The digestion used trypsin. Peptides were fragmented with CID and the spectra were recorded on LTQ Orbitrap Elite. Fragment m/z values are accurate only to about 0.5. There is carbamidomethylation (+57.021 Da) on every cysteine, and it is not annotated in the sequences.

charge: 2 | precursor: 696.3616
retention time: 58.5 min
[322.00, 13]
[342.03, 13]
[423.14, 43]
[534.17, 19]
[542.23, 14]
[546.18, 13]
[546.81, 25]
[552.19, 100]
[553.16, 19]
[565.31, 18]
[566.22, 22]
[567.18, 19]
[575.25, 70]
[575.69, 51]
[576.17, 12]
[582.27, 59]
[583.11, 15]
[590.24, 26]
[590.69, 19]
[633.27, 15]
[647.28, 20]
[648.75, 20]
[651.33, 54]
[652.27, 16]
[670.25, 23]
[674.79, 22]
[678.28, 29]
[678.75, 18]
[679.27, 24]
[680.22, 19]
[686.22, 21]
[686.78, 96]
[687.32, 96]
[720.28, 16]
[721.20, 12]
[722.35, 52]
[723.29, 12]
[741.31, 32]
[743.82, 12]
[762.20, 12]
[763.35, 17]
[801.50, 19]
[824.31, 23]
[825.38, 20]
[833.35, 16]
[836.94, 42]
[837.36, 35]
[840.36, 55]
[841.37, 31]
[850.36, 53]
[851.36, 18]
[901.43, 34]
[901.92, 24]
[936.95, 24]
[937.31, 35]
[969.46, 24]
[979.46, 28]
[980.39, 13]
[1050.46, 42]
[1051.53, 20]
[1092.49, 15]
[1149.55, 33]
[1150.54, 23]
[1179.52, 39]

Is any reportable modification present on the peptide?
Nope.

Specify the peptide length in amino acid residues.
A total of 12 residues.

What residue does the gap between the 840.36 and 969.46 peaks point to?
Here the gap is 129.10, a match for glutamate (E) with its residue mass of 129.04.

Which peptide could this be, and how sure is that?
VLEAEQAVETFR - confident, 99%

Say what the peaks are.
y2: 322.00
y3: 423.14
y4: 552.19
y5: 651.33
y6: 722.35
y7: 850.36
y8: 979.46
y9: 1050.46
y10: 1179.52
y10²⁺: 590.24
b3: 342.03
b5: 542.23
b6: 670.25
b7: 741.31
b8: 840.36
b9: 969.46
y4-H2O: 534.17
y5-H2O: 633.27
y7-NH3: 833.35
prec-H2O²⁺: 687.32
y4 iso1: 553.16
b8 iso1: 841.37
y7 iso1: 851.36
y8 iso1: 980.39
y9 iso1: 1051.53

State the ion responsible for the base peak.
The peak at m/z 552.19 is the ion y4, which here means the last 4 residues (ETFR), charge 1+.